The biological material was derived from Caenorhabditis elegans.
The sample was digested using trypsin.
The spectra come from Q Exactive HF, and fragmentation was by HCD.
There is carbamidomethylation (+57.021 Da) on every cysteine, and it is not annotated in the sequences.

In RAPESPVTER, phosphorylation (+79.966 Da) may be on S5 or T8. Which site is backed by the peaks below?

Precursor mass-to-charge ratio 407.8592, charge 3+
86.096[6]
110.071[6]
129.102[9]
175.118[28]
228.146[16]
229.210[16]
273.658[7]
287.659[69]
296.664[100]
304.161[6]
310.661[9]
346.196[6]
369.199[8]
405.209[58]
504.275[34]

Compatible with y3 at 405.209 and y4 at 504.275: S5. Not compatible: T8. The modified residue is S5: RAPES[Phospho]PVTER.

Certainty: confident
Peak assignments: y3 = 405.209, y4 = 504.275, y1 = 175.118, b2 = 228.146, b6-H3PO4 2+ = 310.661, y2 = 304.161